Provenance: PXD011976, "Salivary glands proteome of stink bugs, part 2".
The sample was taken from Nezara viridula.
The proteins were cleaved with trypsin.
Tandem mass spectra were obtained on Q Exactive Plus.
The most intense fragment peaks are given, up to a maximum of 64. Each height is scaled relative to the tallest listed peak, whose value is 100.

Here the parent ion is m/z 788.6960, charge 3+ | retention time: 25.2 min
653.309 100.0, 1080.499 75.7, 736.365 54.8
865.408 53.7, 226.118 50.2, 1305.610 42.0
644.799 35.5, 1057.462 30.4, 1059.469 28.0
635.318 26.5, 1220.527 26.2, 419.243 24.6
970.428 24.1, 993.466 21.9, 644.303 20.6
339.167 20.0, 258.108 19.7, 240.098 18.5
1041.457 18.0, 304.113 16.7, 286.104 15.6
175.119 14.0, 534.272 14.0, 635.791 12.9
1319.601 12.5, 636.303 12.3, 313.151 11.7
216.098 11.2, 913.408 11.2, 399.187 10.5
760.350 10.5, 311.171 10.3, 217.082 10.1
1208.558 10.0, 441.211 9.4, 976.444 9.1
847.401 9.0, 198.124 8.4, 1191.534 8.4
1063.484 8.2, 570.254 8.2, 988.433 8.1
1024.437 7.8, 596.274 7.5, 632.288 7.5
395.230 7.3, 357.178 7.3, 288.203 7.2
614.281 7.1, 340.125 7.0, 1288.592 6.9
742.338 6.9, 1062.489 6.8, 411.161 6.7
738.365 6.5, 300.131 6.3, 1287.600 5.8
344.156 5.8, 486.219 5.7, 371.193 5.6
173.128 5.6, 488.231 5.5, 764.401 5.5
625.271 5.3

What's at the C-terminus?
R, arginine.

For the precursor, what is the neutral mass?
Neutral mass = 3 × (m/z − 1.00728) = 2363.066 Da.

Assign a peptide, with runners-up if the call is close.
TDSLSQQGGGGAPQSQETTDMLR
Probability correct: 99%

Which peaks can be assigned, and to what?
175.119 -> y1+ +R | 288.203 -> y2+ +L | 419.243 -> y3+ +M | 534.272 -> y4+ +D | 635.318 -> y5+ +T | 736.365 -> y6+ +T | 865.408 -> y7+ +E | 993.466 -> y8+ +Q | 1080.499 -> y9+ +S | 1208.558 -> y10+ +Q | 1305.610 -> y11+ +P | 653.309 -> y11++ | 217.082 -> b2+ +TD | 304.113 -> b3+ +S | 632.288 -> b6+ +LSQ | 760.350 -> b7+ +Q | 988.433 -> b11+ | 1059.469 -> b12+ +A | 847.401 -> y7-H2O+ | 976.444 -> y8-NH3+ | 488.231 -> y8-H2O++ | 1062.489 -> y9-H2O+ | 1191.534 -> y10-NH3+ | 596.274 -> y10-NH3++ | 1287.600 -> y11-H2O+ | 1288.592 -> y11-NH3+ | 644.303 -> y11-H2O++ | 644.799 -> y11-NH3++ | 286.104 -> b3-H2O+ | 399.187 -> b4-H2O+ | 486.219 -> b5-H2O+ | 614.281 -> b6-H2O+ | 742.338 -> b7-H2O+ | 913.408 -> b10-H2O+ | 970.428 -> b11-H2O+ | 1041.457 -> b12-H2O+ | 198.124 -> int(PQ-CO) | 216.098 -> int(SQ) | 226.118 -> int(PQ) | 240.098 -> int(QE-H2O) | 258.108 -> int(QE) | 300.131 -> int(QGGG) | 313.151 -> int(PQS) | 344.156 -> int(SQQ) | 441.211 -> int(PQSQ) | 570.254 -> int(PQSQE) | 1063.484 -> y9-H2O+ isotope